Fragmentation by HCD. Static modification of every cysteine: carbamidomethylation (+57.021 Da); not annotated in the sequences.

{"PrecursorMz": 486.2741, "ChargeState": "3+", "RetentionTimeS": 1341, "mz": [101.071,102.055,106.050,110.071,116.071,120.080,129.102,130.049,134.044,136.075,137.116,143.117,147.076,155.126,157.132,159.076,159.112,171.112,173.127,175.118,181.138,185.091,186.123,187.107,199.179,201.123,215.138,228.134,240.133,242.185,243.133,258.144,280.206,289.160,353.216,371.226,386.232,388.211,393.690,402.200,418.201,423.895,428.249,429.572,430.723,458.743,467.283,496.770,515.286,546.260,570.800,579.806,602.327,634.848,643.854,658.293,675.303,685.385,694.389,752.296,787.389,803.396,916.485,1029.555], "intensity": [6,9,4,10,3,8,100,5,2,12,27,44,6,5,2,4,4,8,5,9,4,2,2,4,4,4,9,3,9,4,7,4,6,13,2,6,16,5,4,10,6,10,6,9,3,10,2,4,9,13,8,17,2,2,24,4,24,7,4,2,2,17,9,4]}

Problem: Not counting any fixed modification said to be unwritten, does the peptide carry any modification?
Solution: The answer is no.

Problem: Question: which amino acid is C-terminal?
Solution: Arginine, written R.

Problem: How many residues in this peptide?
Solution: The peptide is 12 residues long.

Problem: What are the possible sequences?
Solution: AVKEILKEQENR, probability 0.99

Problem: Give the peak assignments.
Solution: {"175.118": "y1 +R", "289.160": "y2 +N", "418.201": "y3 +E", "546.260": "y4 +Q", "675.303": "y5 +E", "803.396": "y6 +K", "402.200": "y6 2+", "916.485": "y7 +L", "458.743": "y7 2+", "1029.555": "y8 +I", "515.286": "y8 2+", "579.806": "y9 2+ +E", "643.854": "y10 2+ +K", "429.572": "y10 3+", "171.112": "b2 +AV", "428.249": "b4 +KE", "393.690": "y6-NH3 2+", "570.800": "y9-H2O 2+", "634.848": "y10-H2O 2+", "143.117": "a2", "215.138": "internal-EI-CO", "240.133": "internal-KE-H2O", "242.185": "internal-LK", "243.133": "internal-EI", "258.144": "internal-KE", "353.216": "internal-KEI-H2O", "371.226": "internal-KEI", "101.071": "imm(Q)", "102.055": "imm(E)"}